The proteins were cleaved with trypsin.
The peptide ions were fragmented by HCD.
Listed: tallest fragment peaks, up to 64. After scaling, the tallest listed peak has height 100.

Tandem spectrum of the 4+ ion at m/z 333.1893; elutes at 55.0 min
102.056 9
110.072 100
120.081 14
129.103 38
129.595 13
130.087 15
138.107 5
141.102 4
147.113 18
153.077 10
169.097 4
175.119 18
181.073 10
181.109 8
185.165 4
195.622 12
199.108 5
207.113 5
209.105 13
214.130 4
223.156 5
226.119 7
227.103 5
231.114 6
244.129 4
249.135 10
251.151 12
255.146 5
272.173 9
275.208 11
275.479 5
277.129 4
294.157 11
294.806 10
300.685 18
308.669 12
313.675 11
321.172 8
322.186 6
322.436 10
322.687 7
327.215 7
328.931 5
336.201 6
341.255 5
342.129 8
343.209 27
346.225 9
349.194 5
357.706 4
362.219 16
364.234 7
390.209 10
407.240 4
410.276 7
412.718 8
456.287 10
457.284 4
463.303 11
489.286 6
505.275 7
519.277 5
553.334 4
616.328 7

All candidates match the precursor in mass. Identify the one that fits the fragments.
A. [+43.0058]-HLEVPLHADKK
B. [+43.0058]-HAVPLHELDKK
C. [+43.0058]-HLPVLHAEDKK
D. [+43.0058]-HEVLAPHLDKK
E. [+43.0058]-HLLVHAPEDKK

It's E: [+43.0058]-HLLVHAPEDKK.

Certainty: very high, 99%
Ion assignments: imm. E (102.056), imm. H (110.072), y1-H2O+ (129.103), y2-NH3++ (129.595), y1-NH3+ (130.087), y2++ (138.107), y1+ (147.113), a1+ (153.077), b1+ (181.073), y3++ (195.622), y2+ (275.208), y7+++ (275.479), b2+ (294.157), y5++ (308.669), b5++ (322.186), parent-NH3++++ (328.931), PED internal (342.129), b6++ (357.706), b3+ (407.240), y7++ (412.718), LLVH internal (463.303), y4+ (519.277), y5+ (616.328)